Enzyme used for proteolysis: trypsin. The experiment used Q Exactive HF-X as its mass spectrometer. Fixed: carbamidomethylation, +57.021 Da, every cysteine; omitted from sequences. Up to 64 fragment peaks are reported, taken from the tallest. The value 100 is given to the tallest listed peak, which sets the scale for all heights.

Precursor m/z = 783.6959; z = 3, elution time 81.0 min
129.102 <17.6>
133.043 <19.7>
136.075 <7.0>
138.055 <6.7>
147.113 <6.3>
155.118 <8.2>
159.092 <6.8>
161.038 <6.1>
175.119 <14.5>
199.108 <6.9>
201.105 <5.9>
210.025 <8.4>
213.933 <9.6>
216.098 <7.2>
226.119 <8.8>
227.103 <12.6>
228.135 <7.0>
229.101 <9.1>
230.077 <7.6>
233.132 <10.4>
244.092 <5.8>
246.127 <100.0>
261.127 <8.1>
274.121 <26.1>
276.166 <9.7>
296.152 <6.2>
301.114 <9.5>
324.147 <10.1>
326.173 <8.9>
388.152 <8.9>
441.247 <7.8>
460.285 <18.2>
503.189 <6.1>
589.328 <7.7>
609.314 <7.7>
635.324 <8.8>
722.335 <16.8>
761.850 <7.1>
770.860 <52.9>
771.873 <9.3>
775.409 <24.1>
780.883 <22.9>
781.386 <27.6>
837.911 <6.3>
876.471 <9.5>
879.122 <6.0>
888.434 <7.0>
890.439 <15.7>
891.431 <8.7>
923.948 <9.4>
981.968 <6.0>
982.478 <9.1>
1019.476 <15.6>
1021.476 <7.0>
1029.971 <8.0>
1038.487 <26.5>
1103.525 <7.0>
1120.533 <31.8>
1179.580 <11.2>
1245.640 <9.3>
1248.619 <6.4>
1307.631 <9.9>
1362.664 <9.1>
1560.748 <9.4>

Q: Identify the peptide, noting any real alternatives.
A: CLNDATNPTNKTEDWEAITR
Conf.: near certain, 99%

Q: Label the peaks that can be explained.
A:
133.043,a_1
159.092,immonium W
175.119,y_1
199.108,internal PT
216.098,internal TN
228.135,internal LN
230.077,internal ND
246.127,a_2
274.121,b_2
276.166,y_2
301.114,internal NDA
441.247,internal PTNK
460.285,y_4
503.189,b_4
589.328,y_5
771.873,y_13-18(2+)
775.409,y_6
780.883,y_13(2+)
781.386,y_13(2+) 13C
837.911,y_14(2+)
888.434,y_15(2+)
890.439,y_7
923.948,y_16(2+)
1019.476,y_8
1029.971,y_18-17(2+)
1038.487,y_18(2+)
1120.533,y_9
1248.619,y_10
1362.664,y_11
1560.748,y_13
Probably mixed in: M(ox)LGASTDGALAFGNAR/2 at m/z 784.38, with b_2 261.127, y_6 635.324, y_9 876.471, y_12 1179.580, y_14 1307.631